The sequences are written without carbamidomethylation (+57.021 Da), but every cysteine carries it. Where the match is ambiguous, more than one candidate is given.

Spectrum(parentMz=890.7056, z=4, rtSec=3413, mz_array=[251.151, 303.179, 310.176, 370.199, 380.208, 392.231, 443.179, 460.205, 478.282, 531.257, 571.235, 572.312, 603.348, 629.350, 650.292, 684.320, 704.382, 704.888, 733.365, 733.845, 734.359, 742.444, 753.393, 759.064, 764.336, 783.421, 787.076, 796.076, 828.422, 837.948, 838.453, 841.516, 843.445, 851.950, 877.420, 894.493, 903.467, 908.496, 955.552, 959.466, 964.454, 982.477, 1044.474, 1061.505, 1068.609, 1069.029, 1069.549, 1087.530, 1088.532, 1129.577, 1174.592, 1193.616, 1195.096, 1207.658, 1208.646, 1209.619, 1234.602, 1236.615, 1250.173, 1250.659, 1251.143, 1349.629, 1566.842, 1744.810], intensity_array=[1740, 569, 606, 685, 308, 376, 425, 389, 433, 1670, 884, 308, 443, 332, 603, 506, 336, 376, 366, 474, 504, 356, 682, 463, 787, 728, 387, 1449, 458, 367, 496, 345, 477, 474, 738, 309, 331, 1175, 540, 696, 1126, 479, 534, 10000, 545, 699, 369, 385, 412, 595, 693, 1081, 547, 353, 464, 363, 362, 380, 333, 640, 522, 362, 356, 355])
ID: HIHLQLVNIHMAASHLPESEQIPSLNSMEQR 99%
Chemical formula: C153H247N47O47S2
Calculated monoisotopic mass: 3558.7824 Da
Explained intensity: 69%
Backbone bonds with an ion: 18 of 30
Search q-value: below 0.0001
Precursor neutral mass: 3558.793 Da
Residues the ladder does not order: H1-I2, H3-Q5, I9-H10, M11-A12, A13-S14, P17-E20, S27-E29, Q30-R31
Peak labels: 303.179: y(2), 650.292: y(5), 764.336: y(6), 877.420: y(7), 964.454: y(8), 1061.505: y(9), 531.257: y(9)^2, 1174.592: y(10), 1744.810: y(15), 251.151: b(2), 629.350: b(5), 742.444: b(6), 841.516: b(7), 955.552: b(8), 478.282: b(8)^2, 603.348: b(10)^2, 704.382: b(12)^2, 783.421: b(14)^2, 851.950: b(15)^2, 908.496: b(16)^2, 1129.577: b(20)^2, 753.393: b(20)^3, 1193.616: b(21)^2, 796.076: b(21)^3, 1250.173: b(22)^2, 1044.474: y(9)-17, 370.199: b(3)-18, 843.445: b(15)-17^2, 443.179: internal PESE, 571.235: internal PESEQ, 684.320: internal PESEQI, 704.888: b(12)^2 M+1
Another precursor seems to contribute: LLATQAHLGSTNLNFQMQQYVYK (3+), giving 310.176: y(2), 572.312: y(4), 828.422: y(6), 959.466: y(7), 1087.530: y(8), 1234.602: y(9)

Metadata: Enzymatic digestion was performed using trypsin. Method used for fragmentation: HCD.